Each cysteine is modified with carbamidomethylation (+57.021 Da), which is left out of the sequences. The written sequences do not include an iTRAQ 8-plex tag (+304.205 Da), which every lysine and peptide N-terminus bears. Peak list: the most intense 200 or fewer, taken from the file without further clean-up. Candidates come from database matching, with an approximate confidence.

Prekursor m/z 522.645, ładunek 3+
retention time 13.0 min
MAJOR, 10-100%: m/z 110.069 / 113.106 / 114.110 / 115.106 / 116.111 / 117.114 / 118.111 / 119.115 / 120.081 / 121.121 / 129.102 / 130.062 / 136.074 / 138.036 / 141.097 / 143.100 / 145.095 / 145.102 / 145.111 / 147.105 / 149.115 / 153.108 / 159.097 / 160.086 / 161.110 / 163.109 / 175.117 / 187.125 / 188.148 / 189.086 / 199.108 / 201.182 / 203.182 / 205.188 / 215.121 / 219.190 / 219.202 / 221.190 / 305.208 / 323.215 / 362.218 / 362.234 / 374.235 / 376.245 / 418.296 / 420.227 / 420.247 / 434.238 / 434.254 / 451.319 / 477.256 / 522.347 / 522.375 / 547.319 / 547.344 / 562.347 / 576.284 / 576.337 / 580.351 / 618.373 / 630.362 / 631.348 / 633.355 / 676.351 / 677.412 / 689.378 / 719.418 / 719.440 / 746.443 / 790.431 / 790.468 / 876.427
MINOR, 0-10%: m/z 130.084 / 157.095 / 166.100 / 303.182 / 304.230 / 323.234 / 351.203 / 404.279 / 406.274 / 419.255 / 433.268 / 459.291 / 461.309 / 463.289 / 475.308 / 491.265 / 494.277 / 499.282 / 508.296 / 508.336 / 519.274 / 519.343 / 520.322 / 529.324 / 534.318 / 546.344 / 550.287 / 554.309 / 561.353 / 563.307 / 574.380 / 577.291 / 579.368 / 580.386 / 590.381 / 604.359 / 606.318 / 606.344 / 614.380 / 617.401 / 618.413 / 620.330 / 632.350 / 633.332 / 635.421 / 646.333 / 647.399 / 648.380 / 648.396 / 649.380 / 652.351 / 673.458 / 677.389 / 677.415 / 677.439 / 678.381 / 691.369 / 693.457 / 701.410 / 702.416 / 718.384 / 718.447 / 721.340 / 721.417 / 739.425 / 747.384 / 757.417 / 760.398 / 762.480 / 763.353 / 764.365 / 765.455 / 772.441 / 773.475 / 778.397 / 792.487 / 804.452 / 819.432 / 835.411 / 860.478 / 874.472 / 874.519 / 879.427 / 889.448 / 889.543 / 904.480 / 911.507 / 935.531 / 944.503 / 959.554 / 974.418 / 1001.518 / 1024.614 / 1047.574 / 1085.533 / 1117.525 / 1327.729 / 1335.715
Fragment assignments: 113.106 [reporter ion] | 114.110 [reporter ion] | 115.106 [reporter ion] | 116.111 [reporter ion] | 117.114 [reporter ion] | 118.111 [reporter ion] | 119.115 [reporter ion] | 121.121 [reporter ion] | 418.296 [b1+] | 451.319 [y1+] | 519.343 [a2+] | 529.324 [b2-H2O+] | 547.344 [b2+] | 562.347 [y2-H2O+] | 580.351 [y2+] | 648.380 [b3+] | 677.412 [y3+] | 701.410 [b4-H2O+] | 719.418 [b4+] | 772.441 [b5-H2O+] | 790.468 [b5+] | 889.543 [b6+]
Top hit: LETAAVPEK [90%]
Calculated mass: 1564.9286 Da | Intensity explained: 32% | Backbone bonds with an ion: 8 of 8

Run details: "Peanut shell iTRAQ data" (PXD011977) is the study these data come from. Species sampled: Arachis hypogaea. The sample: run type: fraction series; material: shell; extract: high-pH reversed-phase peptide fraction; itraq channels: mixed treatment conditions. Proteolysis: trypsin. Data were collected on TripleTOF 5600.